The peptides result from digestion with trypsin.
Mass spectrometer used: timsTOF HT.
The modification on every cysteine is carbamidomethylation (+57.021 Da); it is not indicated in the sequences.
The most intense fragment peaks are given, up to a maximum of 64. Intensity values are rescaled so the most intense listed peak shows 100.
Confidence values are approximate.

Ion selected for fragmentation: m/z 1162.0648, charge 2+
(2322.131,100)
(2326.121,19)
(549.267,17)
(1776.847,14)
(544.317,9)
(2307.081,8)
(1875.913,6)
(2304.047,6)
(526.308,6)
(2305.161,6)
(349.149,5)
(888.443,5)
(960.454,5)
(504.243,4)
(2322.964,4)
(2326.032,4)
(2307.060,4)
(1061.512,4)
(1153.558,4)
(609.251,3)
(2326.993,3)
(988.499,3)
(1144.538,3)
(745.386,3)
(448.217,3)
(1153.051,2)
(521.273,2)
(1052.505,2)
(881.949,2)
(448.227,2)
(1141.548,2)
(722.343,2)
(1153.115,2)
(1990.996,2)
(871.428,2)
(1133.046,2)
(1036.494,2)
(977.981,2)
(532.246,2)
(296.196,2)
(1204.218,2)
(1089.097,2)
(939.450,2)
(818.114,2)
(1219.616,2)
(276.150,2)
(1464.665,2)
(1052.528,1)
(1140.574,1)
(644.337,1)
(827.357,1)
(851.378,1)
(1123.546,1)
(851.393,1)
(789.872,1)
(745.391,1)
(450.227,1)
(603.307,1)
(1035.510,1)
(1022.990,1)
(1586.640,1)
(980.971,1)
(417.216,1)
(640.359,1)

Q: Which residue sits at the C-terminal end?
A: That is lysine (K).

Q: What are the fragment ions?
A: {"276.150": "y2", "609.251": "y5", "722.343": "y6", "851.378": "y7", "1035.510": "y9", "1464.665": "y13", "789.872": "y14 2+", "1875.913": "y17", "349.149": "b3", "448.217": "b4", "549.267": "b5", "745.386": "b7", "532.246": "b5-NH3", "1141.548": "b11-H2O", "521.273": "a5", "1153.051": "precursor-H2O 2+", "1153.558": "precursor-NH3 2+"}

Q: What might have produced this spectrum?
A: GYQVTPVNSVNEALELMDSEK
Est. probability: 0.99

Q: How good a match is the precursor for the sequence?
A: By calculation the m/z is 1162.0597, which means an error of +4.3 ppm.

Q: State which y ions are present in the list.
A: y2, y5, y6, y7, y9, y13, y14 and y17.